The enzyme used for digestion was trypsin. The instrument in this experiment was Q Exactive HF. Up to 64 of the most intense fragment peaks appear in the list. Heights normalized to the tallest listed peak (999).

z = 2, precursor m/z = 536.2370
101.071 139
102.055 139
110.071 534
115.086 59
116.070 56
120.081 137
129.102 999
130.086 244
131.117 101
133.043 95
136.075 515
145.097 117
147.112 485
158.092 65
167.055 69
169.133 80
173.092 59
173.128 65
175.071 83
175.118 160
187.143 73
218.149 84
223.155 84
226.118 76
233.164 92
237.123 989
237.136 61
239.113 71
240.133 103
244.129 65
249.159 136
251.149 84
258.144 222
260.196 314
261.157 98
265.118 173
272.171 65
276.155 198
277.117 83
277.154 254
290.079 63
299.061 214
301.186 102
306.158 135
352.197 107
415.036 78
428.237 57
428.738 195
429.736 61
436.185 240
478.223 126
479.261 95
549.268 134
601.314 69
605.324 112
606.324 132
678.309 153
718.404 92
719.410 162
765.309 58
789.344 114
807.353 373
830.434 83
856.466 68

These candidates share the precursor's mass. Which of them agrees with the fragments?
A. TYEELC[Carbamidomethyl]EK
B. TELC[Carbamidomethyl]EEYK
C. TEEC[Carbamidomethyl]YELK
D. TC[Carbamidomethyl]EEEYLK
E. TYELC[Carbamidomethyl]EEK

A. Totals of matched b and y ions: 7 for A, 1 for B, 2 for C, 2 for D and 5 for E.

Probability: 99%
Marked peaks:
imm E: 102.055
y(1)-18: 129.102
y(1)-17: 130.086
imm C(cam): 133.043
imm Y: 136.075
y(1): 147.112
a(2): 237.123
y(2)-18: 258.144
b(2): 265.118
y(2): 276.155
y(3): 436.185
y(4): 549.268
y(5): 678.309
y(6)-18: 789.344
y(6): 807.353